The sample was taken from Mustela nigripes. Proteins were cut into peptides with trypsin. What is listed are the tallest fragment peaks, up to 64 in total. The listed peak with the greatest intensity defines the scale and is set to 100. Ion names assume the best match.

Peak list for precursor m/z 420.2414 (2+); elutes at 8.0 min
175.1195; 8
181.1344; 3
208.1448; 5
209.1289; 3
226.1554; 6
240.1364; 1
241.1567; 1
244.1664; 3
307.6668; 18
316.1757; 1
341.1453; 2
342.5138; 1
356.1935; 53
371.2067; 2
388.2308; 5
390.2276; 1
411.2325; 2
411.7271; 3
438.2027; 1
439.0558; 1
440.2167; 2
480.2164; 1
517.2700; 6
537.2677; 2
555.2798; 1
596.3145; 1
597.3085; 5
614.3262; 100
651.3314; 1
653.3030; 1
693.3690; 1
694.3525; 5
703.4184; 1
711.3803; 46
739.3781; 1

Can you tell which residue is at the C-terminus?
Arginine, R.

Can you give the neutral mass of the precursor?
838.468 Da, i.e. (m/z − 1.00728) × 2.

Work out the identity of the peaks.
y1+ = 175.1195, b2-H2O+ = 208.1448, b2-NH3+ = 209.1289, b2+ = 226.1554, y5++ = 307.6668, int(PEN) = 341.1453, y6++ = 356.1935, y3-NH3+ = 371.2067, y3+ = 388.2308, parent-H2O++ = 411.2325, parent-NH3++ = 411.7271, int(PENV) = 440.2167, y4+ = 517.2700, int(PPENV) = 537.2677, y5-H2O+ = 596.3145, y5+ = 614.3262, y6-H2O+ = 693.3690, y6-NH3+ = 694.3525, y6+ = 711.3803

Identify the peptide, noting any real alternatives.
* KPPENVR | high, 99%

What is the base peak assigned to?
The signal at m/z 614.3262 is annotated y5+: the last 5 residues (PENVR), charge 1+.

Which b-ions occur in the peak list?
b2.